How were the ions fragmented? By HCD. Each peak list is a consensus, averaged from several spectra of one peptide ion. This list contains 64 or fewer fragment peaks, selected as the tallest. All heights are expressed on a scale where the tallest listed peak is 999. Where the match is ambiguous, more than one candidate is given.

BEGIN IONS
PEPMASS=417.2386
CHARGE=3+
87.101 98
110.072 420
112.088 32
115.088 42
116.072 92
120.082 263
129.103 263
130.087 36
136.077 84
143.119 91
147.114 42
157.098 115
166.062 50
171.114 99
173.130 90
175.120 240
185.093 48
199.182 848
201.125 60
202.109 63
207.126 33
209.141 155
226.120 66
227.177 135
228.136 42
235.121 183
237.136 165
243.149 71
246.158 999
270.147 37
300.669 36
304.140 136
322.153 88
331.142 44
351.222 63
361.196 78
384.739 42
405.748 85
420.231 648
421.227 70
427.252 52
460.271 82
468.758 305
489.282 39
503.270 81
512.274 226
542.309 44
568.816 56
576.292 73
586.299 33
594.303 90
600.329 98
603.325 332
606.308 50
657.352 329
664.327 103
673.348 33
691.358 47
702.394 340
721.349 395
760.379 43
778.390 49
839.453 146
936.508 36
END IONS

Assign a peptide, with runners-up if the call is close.
LISPHVNKDAR (almost certain, 99%)

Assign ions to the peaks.
110.072 H immonium
112.088 R-17 immonium
157.098 SP-28 internal
173.130 IS-28 internal
175.120 y1
185.093 SP internal
199.182 a2
201.125 IS internal
207.126 PH-28 internal
209.141 HV-28 internal
227.177 b2
235.121 PH internal
237.136 HV internal
243.149 NK internal
246.158 y2
304.140 SPH-18 internal
322.153 SPH internal
420.231 y7^2
421.227 SPHV internal
468.758 y8^2
489.282 y4
503.270 y9-18^2
512.274 y9^2
568.816 y10^2
586.299 y5-17
603.325 y5
691.358 PHVNKD internal
702.394 y6
839.453 y7
936.508 y8

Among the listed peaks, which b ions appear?
b2.

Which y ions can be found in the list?
y1, y2, y4, y5, y6, y7, y8, y9 and y10.

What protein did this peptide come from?
Small ribosomal subunit protein uS10 (rpsJ, P0A7R5), residues 52 to 62.

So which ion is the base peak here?
The peak at m/z 246.158 belongs to y2, i.e. the last 2 residues (AR), charge 1+.